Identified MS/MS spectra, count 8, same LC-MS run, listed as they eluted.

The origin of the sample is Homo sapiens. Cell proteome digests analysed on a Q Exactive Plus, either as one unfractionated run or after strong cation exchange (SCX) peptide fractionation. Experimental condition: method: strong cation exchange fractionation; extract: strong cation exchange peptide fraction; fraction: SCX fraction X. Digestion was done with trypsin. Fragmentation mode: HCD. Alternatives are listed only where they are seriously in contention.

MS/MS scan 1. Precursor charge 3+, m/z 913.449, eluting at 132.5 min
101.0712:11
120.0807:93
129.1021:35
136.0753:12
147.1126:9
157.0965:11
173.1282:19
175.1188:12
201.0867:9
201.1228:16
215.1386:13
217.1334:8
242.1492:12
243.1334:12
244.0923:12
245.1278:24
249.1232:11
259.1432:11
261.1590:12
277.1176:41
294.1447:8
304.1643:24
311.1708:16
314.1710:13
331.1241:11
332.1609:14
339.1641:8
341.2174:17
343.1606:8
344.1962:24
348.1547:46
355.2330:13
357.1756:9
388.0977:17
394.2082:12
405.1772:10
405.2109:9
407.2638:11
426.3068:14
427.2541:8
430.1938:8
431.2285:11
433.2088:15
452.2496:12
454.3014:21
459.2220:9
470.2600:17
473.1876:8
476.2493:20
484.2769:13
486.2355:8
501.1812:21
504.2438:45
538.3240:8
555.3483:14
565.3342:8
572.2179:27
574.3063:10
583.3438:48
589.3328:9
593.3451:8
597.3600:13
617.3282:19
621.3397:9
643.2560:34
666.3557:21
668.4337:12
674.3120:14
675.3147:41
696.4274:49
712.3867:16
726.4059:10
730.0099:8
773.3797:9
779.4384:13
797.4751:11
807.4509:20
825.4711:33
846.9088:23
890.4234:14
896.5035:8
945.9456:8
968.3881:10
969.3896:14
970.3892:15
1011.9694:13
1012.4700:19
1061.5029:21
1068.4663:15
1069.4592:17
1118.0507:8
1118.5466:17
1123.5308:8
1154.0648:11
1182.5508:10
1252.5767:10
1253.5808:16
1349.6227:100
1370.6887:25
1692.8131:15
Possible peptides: {"GVFEAIVDQSPFVPEETMEEQKTK": "99%"}
Species: Homo sapiens
Ions assigned: 101.0712 imm Q; 120.0807 imm F; 129.1021 a2; 147.1126 y1; 157.0965 b2; 304.1643 b3; 314.1710 int EAI; 331.1241 int DQS; 332.1609 int SPF; 343.1606 int VDQ; 344.1962 int PFV; 348.1547 int FEA; 405.2109 a4; 430.1938 int VDQS; 431.2285 int SPFV; 433.2088 b4; 476.2493 a5; 486.2355 b5-H2O; 504.2438 b5; 589.3328 a6; 617.3282 b6; 675.3147 y11^2+; 846.9088 y14^2+; 890.4234 y15^2+; 945.9456 y16-NH3^2+; 1011.9694 y17^2+; 1012.4700 y17^2+ isotope; 1061.5029 y18^2+; 1118.0507 y19^2+; 1118.5466 y19^2+ isotope; 1123.5308 y9; 1252.5767 y10; 1253.5808 y10 isotope; 1349.6227 y11; 1692.8131 y14

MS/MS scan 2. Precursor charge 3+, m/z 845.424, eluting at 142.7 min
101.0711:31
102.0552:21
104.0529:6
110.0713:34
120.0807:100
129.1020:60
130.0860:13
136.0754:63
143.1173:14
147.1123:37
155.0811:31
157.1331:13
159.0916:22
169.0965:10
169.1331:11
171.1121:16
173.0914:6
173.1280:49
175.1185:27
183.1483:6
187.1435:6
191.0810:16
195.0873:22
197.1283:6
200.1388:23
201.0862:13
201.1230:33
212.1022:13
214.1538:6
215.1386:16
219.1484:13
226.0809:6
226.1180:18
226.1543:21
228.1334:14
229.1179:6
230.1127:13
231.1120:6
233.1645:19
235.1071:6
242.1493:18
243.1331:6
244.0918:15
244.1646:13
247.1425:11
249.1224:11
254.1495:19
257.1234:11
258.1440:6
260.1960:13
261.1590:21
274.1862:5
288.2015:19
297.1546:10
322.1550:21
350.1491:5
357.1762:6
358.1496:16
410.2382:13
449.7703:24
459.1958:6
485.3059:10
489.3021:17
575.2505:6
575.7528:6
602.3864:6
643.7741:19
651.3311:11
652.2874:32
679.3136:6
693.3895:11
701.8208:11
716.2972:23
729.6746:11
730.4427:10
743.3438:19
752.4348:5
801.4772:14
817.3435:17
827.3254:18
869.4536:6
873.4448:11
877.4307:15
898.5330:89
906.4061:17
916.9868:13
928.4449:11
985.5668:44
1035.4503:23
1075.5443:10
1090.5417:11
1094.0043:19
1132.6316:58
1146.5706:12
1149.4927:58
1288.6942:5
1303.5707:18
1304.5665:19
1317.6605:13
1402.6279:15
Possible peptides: {"DGDRLWYENPGVFSPAQLTQIK": "99%"}
Species: Homo sapiens
Ions assigned: 101.0711 imm Q; 102.0552 imm E; 120.0807 imm F; 129.1020 y1-H2O; 130.0860 y1-NH3; 136.0754 imm Y; 147.1123 y1; 155.0811 int PG; 159.0916 imm W; 169.0965 int PA; 187.1435 int LT-CO; 197.1283 int LT-H2O; 212.1022 int NP; 214.1538 int QL-CO; 215.1386 int LT; 219.1484 int VF-CO; 226.0809 int EN-H2O; 230.1127 int TQ; 235.1071 int FS; 242.1493 int QL; 244.0918 int EN; 247.1425 int VF; 254.1495 int PGV; 260.1960 y2; 297.1546 int PAQ; 322.1550 int WY-CO; 350.1491 int WY; 410.2382 int PAQL; 449.7703 y8^2+; 489.3021 y4; 575.2505 b9^2+; 575.7528 b9^2+ isotope; 602.3864 y5; 643.7741 b11-NH3^2+; 652.2874 b11^2+; 693.3895 y13^2+; 701.8208 b12^2+; 730.4427 y6; 743.3438 b6; 801.4772 y7; 898.5330 y8; 906.4061 b7; 985.5668 y9; 1035.4503 b8; 1132.6316 y10; 1149.4927 b9; 1303.5707 b11; 1304.5665 b11 isotope; 1402.6279 b12

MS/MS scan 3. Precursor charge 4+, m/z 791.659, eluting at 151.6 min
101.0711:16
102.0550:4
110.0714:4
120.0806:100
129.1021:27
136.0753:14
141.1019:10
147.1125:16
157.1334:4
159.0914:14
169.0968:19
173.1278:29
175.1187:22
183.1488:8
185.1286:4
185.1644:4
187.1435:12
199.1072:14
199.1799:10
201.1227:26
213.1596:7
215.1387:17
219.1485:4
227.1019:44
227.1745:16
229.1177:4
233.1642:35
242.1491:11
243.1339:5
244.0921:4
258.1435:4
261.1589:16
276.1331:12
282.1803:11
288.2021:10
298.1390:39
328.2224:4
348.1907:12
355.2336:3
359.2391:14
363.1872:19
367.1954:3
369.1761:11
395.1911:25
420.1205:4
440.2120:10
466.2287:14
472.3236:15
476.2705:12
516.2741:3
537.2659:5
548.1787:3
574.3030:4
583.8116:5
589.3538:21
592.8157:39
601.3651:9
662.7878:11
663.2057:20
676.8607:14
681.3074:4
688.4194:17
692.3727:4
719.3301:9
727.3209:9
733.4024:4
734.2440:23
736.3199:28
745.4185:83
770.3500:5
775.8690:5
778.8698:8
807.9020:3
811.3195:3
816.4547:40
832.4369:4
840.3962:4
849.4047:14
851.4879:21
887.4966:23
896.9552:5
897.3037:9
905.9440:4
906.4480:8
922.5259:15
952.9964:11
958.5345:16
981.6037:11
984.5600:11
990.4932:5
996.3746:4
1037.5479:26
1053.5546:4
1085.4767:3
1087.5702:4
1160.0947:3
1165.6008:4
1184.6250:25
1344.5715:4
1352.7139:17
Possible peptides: {"FLSPEQHAC[+57.0215]SWQLLLPAPEAAAGSELALR as its M+1 isotope": "90%"}
Species: Homo sapiens
Ions assigned: 101.0711 imm Q; 102.0550 imm E; 110.0714 imm H; 120.0806 imm F; 141.1019 int PA-CO; 157.1334 int LA-CO; 159.0914 imm W; 169.0968 int PA; 173.1278 int LS-CO; 175.1187 y1; 185.1286 int LA; 199.1072 int PE-CO; 199.1799 int LL-CO; 201.1227 int LS; 215.1387 int EL-CO; 227.1019 int PE; 227.1745 int LL; 233.1642 a2; 242.1491 int QL; 243.1339 int EL; 261.1589 b2; 282.1803 int LPA; 288.2021 y2; 298.1390 int APE; 348.1907 b3; 355.2336 int QLL; 359.2391 y3; 369.1761 int APEA; 395.1911 int PAPE; 440.2120 int PEAAA; 466.2287 int PAPEA; 472.3236 y4; 537.2659 int PAPEAA; 583.8116 y12-H2O^2+; 592.8157 y12^2+; 601.3651 y5; 676.8607 y14^2+; 727.3209 b12-H2O^2+; 733.4024 y15^2+; 736.3199 b12^2+; 745.4185 y7; 816.4547 y8; 840.3962 b14-H2O^2+; 849.4047 b14^2+; 887.4966 y9; 905.9440 b15^2+; 906.4480 b15^2+ isotope; 958.5345 y10; 1087.5702 y11; 1184.6250 y12; 1352.7139 y14

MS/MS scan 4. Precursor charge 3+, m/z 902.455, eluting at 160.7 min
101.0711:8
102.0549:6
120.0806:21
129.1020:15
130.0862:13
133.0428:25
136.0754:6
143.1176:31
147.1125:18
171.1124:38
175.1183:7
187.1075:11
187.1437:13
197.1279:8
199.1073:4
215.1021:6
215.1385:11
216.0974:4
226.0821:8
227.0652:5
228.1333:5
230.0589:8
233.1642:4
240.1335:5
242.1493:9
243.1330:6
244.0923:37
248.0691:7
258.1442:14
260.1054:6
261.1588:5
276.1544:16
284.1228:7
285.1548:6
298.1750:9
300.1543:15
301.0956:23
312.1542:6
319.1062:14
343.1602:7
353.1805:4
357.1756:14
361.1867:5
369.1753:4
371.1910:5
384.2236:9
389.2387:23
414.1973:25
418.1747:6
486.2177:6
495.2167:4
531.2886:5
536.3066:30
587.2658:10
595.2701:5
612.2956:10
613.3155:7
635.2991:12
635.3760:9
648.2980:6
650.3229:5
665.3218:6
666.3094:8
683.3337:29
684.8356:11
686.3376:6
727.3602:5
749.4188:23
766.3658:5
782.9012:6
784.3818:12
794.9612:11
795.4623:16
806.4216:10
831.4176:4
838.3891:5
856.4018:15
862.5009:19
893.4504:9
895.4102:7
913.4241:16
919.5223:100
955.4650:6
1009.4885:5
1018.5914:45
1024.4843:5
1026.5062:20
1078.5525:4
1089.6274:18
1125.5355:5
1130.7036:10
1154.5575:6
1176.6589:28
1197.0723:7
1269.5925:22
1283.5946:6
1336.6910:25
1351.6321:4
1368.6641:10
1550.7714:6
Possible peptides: {"AVENPTATEIQDVC[+57.0215]SAVGLNVFLEK as its M+1 isotope": "90%"}
Species: Homo sapiens
Ions assigned: 101.0711 imm Q; 102.0549 imm E; 120.0806 imm F; 129.1020 y1-H2O; 130.0862 y1-NH3; 133.0428 imm C(cam); 143.1176 a2; 147.1125 y1; 171.1124 b2; 187.1075 int DV-CO; 199.1073 int PT; 215.1021 int DV; 215.1385 int EI-CO; 216.0974 int EN-CO; 226.0821 int EN-H2O; 228.1333 int LN; 230.0589 int C[+57.0215]S-H2O; 233.1642 int FL-CO; 242.1493 int IQ; 243.1330 int EI; 244.0923 int EN; 248.0691 int C[+57.0215]S; 258.1442 y2-H2O; 260.1054 int VC[+57.0215]; 261.1588 int FL; 276.1544 y2; 285.1548 int GLN; 300.1543 b3; 301.0956 int C[+57.0215]SA-H2O; 319.1062 int C[+57.0215]SA; 343.1602 int VEN; 353.1805 int EIQ-H2O; 357.1756 int IQD; 361.1867 int NVF; 371.1910 int EIQ; 384.2236 int VGLN; 389.2387 y3; 414.1973 b4; 418.1747 int VC[+57.0215]SA; 486.2177 int EIQD; 536.3066 y4; 595.2701 b6-NH3; 612.2956 b6; 613.3155 int PTATEI; 635.3760 y5; 665.3218 b7-H2O; 666.3094 b7-NH3; 683.3337 b7; 749.4188 y6; 766.3658 b8-H2O; 784.3818 b8; 831.4176 y15-NH3^2+; 862.5009 y7; 895.4102 b9-H2O; 913.4241 b9; 919.5223 y8; 1009.4885 b10-NH3; 1018.5914 y9; 1026.5062 b10; 1089.6274 y10; 1154.5575 b11; 1176.6589 y11; 1269.5925 b12; 1336.6910 y12; 1351.6321 b13-NH3; 1368.6641 b13; 1550.7714 y14

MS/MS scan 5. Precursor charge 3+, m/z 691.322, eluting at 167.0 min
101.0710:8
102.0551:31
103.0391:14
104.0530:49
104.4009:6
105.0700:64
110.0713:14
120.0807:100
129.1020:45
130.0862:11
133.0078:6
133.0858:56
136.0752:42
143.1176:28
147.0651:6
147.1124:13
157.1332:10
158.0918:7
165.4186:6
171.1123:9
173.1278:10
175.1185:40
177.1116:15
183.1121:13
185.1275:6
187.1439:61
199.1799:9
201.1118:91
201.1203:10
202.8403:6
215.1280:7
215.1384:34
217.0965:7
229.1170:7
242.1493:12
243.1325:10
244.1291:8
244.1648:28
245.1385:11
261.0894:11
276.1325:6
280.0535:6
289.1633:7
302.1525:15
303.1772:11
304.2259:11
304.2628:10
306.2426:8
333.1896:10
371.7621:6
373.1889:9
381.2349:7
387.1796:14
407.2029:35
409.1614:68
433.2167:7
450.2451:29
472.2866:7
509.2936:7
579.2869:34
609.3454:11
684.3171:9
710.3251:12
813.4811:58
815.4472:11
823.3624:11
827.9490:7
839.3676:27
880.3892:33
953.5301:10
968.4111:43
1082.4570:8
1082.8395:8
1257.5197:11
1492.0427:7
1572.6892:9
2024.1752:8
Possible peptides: {"TLNASDVLSAMEEMEFQR as its M+1 isotope": "90%"}
Species: Homo sapiens
Ions assigned: 101.0710 imm Q; 102.0551 imm E; 104.0530 imm M; 120.0807 imm F; 158.0918 y1-NH3; 175.1185 y1; 187.1439 a2; 215.1384 b2; 303.1772 y2; 433.2167 y3-NH3; 450.2451 y3; 579.2869 y4; 684.3171 b7-NH3; 710.3251 y5; 839.3676 y6; 968.4111 y7; 1257.5197 y10

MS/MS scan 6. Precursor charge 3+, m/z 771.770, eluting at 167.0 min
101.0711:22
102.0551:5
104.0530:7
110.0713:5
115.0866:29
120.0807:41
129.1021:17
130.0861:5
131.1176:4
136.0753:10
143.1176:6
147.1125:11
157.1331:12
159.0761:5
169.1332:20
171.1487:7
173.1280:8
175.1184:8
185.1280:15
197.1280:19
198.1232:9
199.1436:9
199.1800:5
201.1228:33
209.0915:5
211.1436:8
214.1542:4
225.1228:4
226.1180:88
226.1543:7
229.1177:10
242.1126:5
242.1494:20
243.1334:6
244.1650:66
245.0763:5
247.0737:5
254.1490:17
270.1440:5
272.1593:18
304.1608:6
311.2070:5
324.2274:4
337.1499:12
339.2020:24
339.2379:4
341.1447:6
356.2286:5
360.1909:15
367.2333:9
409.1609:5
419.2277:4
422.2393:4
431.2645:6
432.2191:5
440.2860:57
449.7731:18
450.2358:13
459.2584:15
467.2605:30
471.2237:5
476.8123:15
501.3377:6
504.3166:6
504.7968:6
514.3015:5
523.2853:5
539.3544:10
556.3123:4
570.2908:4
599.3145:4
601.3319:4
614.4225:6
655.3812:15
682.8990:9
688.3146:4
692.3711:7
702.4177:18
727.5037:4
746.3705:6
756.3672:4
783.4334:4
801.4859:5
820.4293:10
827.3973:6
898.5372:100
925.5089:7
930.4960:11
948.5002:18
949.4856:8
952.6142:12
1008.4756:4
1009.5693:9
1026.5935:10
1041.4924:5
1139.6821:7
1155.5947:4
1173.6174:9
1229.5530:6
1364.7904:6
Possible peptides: {"LASLFSSLEPQIQPVYVPVPK as its M+1 isotope": "90%"}
Species: Homo sapiens
Ions assigned: 101.0711 imm Q; 102.0551 imm E; 120.0807 imm F; 129.1021 y1-H2O; 130.0861 y1-NH3; 136.0753 imm Y; 147.1125 y1; 157.1331 a2; 159.0761 int AS; 169.1332 int PV-CO; 173.1280 int SL-CO; 185.1280 b2; 197.1280 int PV; 198.1232 int PQ-CO; 201.1228 int SL; 214.1542 int QI-CO; 225.1228 int LE-H2O; 226.1180 int PQ; 226.1543 y2-H2O; 242.1494 int QI; 243.1334 int LE; 244.1650 y2; 254.1490 b3-H2O; 272.1593 b3; 339.2020 int PQI; 360.1909 int PVY; 367.2333 b4-H2O; 419.2277 int ASLF; 440.2860 y4; 449.7731 y8^2+; 459.2584 int PVYV; 467.2605 int PQIQ; 514.3015 b5-H2O; 539.3544 y5; 556.3123 int PVYVP; 601.3319 b6-H2O; 655.3812 int PVYVPV; 682.8990 y12^2+; 702.4177 y6; 801.4859 y7; 898.5372 y8; 930.4960 b9-H2O; 948.5002 b9; 1009.5693 y9-NH3; 1026.5935 y9; 1139.6821 y10; 1155.5947 b11-H2O; 1173.6174 b11; 1364.7904 y12

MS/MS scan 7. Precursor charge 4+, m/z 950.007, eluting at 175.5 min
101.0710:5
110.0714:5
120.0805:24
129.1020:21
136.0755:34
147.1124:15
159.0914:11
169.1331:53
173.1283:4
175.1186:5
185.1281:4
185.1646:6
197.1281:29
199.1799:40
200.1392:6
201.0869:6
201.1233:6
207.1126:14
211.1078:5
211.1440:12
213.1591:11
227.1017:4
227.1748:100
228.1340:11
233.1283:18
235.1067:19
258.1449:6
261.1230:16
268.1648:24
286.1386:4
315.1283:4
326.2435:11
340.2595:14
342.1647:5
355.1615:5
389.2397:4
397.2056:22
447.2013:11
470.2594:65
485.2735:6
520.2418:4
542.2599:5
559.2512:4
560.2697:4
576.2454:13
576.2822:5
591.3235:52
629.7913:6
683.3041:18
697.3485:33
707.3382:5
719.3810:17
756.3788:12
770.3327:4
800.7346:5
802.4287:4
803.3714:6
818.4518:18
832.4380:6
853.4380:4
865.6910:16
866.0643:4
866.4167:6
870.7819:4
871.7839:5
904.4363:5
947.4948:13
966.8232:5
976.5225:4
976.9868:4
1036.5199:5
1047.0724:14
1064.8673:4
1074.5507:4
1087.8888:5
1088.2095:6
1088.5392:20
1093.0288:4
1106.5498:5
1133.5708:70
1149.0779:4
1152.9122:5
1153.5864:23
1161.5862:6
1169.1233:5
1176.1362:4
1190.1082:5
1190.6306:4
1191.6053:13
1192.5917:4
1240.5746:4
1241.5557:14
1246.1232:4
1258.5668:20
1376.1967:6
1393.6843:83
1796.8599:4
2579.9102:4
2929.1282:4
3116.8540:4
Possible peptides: {"LLLPVAEYFSGVQLPPHLSPFVTEKEGDYVPPEK as its M+1 isotope": "85%"}
Species: Homo sapiens
Ions assigned: 101.0710 imm Q; 110.0714 imm H; 120.0805 imm F; 129.1020 y1-H2O; 136.0755 imm Y; 147.1124 y1; 199.1799 a2; 227.1748 b2; 258.1449 y2-H2O; 268.1648 int PVA; 340.2595 b3; 397.2056 int PVAE; 470.2594 y4; 560.2697 int PVAEY; 707.3382 int PVAEYF; 904.4363 y8; 1036.5199 y18^2+; 1133.5708 y20^2+; 1152.9122 y31^3+; 1161.5862 y10; 1190.1082 y21^2+; 1190.6306 b11

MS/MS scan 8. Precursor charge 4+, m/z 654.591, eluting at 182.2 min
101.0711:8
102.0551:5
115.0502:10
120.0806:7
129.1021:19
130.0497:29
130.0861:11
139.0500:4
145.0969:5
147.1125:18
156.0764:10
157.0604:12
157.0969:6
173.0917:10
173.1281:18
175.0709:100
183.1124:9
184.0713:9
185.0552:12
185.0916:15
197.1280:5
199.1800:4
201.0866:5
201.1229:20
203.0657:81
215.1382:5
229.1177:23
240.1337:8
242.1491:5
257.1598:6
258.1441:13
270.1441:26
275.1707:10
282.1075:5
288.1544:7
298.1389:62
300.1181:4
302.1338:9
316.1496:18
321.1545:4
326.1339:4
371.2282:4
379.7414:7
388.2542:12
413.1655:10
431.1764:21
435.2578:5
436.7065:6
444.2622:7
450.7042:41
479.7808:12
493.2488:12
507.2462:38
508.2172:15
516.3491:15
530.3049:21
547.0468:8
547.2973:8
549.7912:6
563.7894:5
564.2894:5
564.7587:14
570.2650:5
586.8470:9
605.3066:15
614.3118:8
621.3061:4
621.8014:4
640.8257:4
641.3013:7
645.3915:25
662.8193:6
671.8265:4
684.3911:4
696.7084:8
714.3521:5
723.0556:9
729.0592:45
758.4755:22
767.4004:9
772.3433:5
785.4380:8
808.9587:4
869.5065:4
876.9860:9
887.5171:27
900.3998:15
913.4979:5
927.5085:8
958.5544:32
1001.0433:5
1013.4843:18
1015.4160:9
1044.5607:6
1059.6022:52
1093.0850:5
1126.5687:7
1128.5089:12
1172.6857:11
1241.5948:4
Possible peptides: {"DSLDPSFTHAMQLLTAEIEKIQK": "99%"}
Species: Homo sapiens
Ions assigned: 101.0711 imm Q; 102.0551 imm E; 120.0806 imm F; 129.1021 y1-H2O; 130.0861 y1-NH3; 145.0969 int TA-CO; 147.1125 y1; 157.0969 int PS-CO; 173.0917 int TA; 173.1281 int SL-CO; 175.0709 a2; 183.1124 int SL-H2O; 185.0552 b2-H2O; 185.0916 int PS; 197.1280 int LT-H2O; 201.0866 int AE; 201.1229 int SL; 203.0657 b2; 215.1382 int LT; 229.1177 int LD; 242.1491 int QL; 257.1598 y2-H2O; 258.1441 y2-NH3; 275.1707 y2; 282.1075 int DPS-H2O; 288.1544 a3; 298.1389 b3-H2O; 300.1181 int DPS; 302.1338 int TAE; 316.1496 b3; 371.2282 y3-NH3; 379.7414 y6^2+; 388.2542 y3; 413.1655 b4-H2O; 431.1764 b4; 435.2578 y7-H2O^2+; 444.2622 y7^2+; 479.7808 y8^2+; 516.3491 y4; 530.3049 y9^2+; 570.2650 int PSFTH; 586.8470 y10^2+; 641.3013 int PSFTHA; 645.3915 y5; 696.7084 y18^3+; 729.0592 y19^3+; 758.4755 y6; 767.4004 y20^3+; 869.5065 y7-H2O; 876.9860 y15^2+; 887.5171 y7; 927.5085 y16^2+; 958.5544 y8; 1001.0433 y17^2+; 1044.5607 y18^2+; 1059.6022 y9; 1093.0850 y19^2+; 1172.6857 y10